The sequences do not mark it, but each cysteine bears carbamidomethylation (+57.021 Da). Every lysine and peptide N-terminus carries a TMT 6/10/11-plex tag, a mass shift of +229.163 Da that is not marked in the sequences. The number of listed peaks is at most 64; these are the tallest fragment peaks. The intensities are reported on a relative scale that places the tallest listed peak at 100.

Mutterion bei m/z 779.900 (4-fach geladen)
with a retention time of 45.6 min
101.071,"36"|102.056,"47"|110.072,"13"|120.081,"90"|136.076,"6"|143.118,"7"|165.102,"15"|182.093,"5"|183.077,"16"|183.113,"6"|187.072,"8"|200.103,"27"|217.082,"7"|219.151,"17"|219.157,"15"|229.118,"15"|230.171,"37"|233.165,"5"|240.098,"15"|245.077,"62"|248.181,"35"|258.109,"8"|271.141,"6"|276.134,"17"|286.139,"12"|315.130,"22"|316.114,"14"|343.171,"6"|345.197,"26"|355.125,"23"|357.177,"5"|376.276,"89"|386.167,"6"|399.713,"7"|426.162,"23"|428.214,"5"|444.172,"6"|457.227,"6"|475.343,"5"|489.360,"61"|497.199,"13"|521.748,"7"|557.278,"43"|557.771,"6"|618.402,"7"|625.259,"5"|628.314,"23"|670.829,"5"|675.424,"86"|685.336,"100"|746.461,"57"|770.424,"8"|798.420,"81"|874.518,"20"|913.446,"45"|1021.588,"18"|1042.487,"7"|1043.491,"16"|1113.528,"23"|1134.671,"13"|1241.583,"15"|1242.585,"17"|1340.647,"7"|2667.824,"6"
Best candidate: DPDAGIDEAQVEQDAQALFQAGELK
Estimated probability: 99%
Modifications: only the fixed ones; Chemical formula: C129[13C]8H216N32[15N]2O48; Calculated mass: 3115.5715 Da; Matched intensity: 82%; Backbone bonds with an ion: 18 of 24; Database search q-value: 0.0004; Taxon: Homo sapiens; Order taken from the database: P2-D3, E12-A17
Identified fragments:
376.28 y1
489.36 y2
618.40 y3
675.42 y4
746.46 y5
874.52 y6
1021.59 y7
1134.67 y8
345.20 b1
557.28 b3
628.31 b4
685.34 b5
798.42 b6
913.45 b7
1042.49 b8
1113.53 b9
1241.58 b10
1340.65 b11
770.42 a6
187.07 internal-DA
200.10 internal-AQ
217.08 internal-DE-28
229.12 internal-ID
240.10 internal-EQ-18
245.08 internal-DE
258.11 internal-EQ
271.14 internal-AQA
276.13 internal-FQ
286.14 internal-GID
315.13 internal-QDA
316.11 internal-DEA
357.18 internal-QVE
386.17 internal-DAQA
428.21 internal-EAQV
444.17 internal-DEAQ
101.07 imm(Q)
102.06 imm(E)
120.08 imm(F)
230.17 tag ion
1242.59 b10 M+1

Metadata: This one is from Homo sapiens. Proteins were proteolysed with trypsin. These are HCD spectra.